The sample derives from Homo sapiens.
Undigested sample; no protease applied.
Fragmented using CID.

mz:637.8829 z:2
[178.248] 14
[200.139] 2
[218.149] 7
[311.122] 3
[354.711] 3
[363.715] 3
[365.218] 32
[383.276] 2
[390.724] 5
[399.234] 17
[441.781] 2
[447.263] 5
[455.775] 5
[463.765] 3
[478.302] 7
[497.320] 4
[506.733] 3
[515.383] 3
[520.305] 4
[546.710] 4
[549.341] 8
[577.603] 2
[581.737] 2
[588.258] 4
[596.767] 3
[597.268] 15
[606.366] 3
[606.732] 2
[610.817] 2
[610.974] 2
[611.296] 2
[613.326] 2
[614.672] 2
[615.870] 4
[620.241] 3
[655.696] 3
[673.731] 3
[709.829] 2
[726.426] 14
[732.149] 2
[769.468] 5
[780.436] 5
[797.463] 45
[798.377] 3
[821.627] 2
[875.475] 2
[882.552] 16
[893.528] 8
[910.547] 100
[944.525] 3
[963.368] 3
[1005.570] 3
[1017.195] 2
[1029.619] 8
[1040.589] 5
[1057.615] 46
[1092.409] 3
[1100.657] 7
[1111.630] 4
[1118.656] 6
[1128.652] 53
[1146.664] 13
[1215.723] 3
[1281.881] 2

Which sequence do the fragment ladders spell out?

The 2+ precursor at m/z 637.8829 corresponds to a neutral mass of 1273.751 Da.

For the y series, read from the C-terminus and start from water plus a proton (19.018):
y2 218.149: +199.131 = a gap consistent with A + K
y3 365.218: +147.069 = F
y4 478.302: +113.084 = L/I
y5 549.341: +71.039 = A
y? 1005.570: +456.229 = a gap of unknown composition
y? 1118.656: +113.086 = L/I
MH+ minus the last y ion: 156.10 = R

Reading the b ions from the N-terminus, with a proton (1.007) as the start:
b? 383.276: +382.269 = a gap of unknown composition
b? 497.320: +114.044 = N
b? 726.426: +229.106 = a gap consistent with Q + T
b? 797.463: +71.037 = A
b? 910.547: +113.084 = L/I
b? 1057.615: +147.068 = F
b? 1128.652: +71.037 = A
The whole peptide (MH+ - H2O) lies 128.10 above the last b ion, matching K

Between the cleavages of b 383.276 and y 1005.570, by the precursor mass: 113.08 = L/I

The steps fix RLLN[gap 229.106]ALFAK, where a mass stands for residues that they leave open. I and L are not distinguished.

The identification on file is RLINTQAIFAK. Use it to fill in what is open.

229.106 = TQ (calculated 229.106)
Whole peptide: calculated 1273.751 Da, measured 1273.751.

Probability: 99%
Matched peaks:
200.139 y2-H2O
218.149 y2
354.711 b6-H2O++
363.715 b6++
365.218 y3
383.276 b3
390.724 b7-NH3++
399.234 b7++
447.263 b8-NH3++
455.775 b8++
478.302 y4
497.320 b4
520.305 b9-H2O++
549.341 y5
726.426 b6
769.468 a7
780.436 b7-NH3
797.463 b7
882.552 a8
893.528 b8-NH3
910.547 b8
1005.570 y9
1029.619 a9
1040.589 b9-NH3
1057.615 b9
1100.657 a10
1111.630 b10-NH3
1118.656 y10
1128.652 b10